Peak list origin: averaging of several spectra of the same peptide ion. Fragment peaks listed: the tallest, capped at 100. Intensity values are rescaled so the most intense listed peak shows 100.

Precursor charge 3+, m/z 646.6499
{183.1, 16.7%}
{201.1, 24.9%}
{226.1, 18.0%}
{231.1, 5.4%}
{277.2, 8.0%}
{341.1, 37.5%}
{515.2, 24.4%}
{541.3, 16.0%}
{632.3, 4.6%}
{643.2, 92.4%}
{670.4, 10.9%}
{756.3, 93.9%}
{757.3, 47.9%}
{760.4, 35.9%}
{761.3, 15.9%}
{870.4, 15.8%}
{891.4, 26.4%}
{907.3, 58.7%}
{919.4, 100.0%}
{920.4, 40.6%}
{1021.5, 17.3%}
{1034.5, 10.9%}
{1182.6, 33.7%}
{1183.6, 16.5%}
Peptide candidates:
1. RDENQLYIFADDSVPR: 90%
Mods: none; Molecular formula: C84H128N24O29; Calculated mass: 1936.9279 Da; Explained intensity: 69%; Backbone bonds with an ion: 5 of 15; Stretches of unproven order: R1-E3, I8-R16
Interpreted peaks: {"b3++": 201.1, "b4+": 515.2, "b5+": 643.2, "b6+": 756.3, "b6+ M+1": 757.3, "y13-H2O++": 760.4, "y15++ or a7+": 891.4, "b7+": 919.4, "b7+ M+1": 920.4, "y10+": 1182.6, "y10+ M+1": 1183.6}

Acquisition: The sample was sourced from Zea mays. Fragmented using HCD. Fragment m/z values are accurate only to about 0.5.